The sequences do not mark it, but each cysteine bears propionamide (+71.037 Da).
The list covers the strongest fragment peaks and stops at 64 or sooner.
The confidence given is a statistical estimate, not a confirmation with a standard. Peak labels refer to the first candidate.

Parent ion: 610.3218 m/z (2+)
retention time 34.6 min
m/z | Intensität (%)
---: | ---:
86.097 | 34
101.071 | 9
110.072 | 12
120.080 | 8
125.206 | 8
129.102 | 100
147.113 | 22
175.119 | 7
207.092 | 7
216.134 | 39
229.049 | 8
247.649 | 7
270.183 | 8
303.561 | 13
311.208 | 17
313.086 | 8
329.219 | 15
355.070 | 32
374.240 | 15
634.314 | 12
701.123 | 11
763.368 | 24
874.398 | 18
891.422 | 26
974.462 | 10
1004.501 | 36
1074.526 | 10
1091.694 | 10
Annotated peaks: y1 +K 147.113 | y4 +GAV 374.240 | y7 +EME 763.368 | y8 +Q 891.422 | y9 +L 1004.501 | b2 +SK 216.134 | b3 +L 329.219 | b9 974.462 | y1-H2O 129.102 | y8-NH3 874.398 | b3-H2O 311.208 | Imm-L/I 86.097 | Imm-Q 101.071
Shortlist:
1. SKLQEMEGAVK (99%)
Calculated mass: 1218.6278 Da
Taxon: Bos taurus
Measured neutral mass: 1218.629 Da
Residues whose order the peaks leave open: S1-K2, E5-E7, G8-A9

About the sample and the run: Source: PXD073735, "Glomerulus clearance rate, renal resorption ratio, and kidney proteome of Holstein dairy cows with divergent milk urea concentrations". The sample material stems from Bos taurus. Conditions of this sample: strain: German Holstein; material: kidney cortex and medulla; medium: total mixed ration, 15% crude protein. Digestion: trypsin. The mass spectrometer was Q Exactive HF.